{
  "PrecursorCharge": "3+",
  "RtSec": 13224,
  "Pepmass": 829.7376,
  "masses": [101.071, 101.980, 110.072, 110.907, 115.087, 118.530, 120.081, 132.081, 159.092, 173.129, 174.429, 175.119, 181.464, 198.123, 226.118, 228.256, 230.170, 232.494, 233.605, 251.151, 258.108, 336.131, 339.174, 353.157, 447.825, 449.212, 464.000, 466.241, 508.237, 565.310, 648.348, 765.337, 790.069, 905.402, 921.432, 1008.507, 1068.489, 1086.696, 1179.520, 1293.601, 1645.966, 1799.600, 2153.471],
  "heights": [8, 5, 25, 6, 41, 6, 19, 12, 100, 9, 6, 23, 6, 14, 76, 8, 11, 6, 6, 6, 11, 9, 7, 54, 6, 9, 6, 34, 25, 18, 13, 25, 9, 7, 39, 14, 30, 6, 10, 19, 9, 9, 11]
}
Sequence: TNHLVTVEGGWPQFGVGAEIC(mmts)AR (90%)
Calculated monoisotopic mass: 2486.1835 Da
Precursor error: +3.0 ppm
Bond coverage: 10 of 22
Protein: Pyruvate dehydrogenase E1 component subunit beta (PDHB, G1T9V1)
Organism: Oryctolagus cuniculus
Residues the ladder does not order: T1-H3, T6-G10, P12-Q13, G15-V16, G17-E19, I20-A22
Labelled peaks: 101.07 [imm(Q)]; 110.07 [imm(H)]; 120.08 [imm(F)]; 159.09 [imm(W)]; 175.12 [y(1)+]; 198.12 [internal PQ-CO]; 226.12 [internal PQ]; 251.15 [internal HL]; 258.11 [internal GAE]; 336.13 [b(3)-NH3+]; 353.16 [b(3)+]; 449.21 [b(4)-NH3+]; 466.24 [b(4)+]; 508.24 [y(4)+]; 565.31 [b(5)+]; 648.35 [b(6)-H2O+]; 765.34 [y(7)+]; 921.43 [y(9)+]; 1008.51 [b(10)+]; 1068.49 [y(10)+]; 1179.52 [y(11)-NH3+]; 1293.60 [y(12)+]

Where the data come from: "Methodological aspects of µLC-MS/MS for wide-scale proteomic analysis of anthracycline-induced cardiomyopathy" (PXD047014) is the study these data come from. Sample source (organism): Oryctolagus cuniculus. The study tests whether microflow LC-MS/MS can replace nanoflow LC-MS/MS for deep TMT-based proteomics, applied to rabbit left ventricular myocardium from severe daunorubicin-induced cardiomyopathy. Three daunorubicin-treated and three saline control rabbits were TMT-labelled, pooled, and analysed after 1D or 2D (high-pH fractionation) separation. Experimental condition: strain: New Zealand White; material: left ventricular myocardium; tmt channels: daunorubicin-treated and saline control, 3 animals each. Proteins were proteolysed with trypsin. Data were collected with HCD fragmentation on Q Exactive.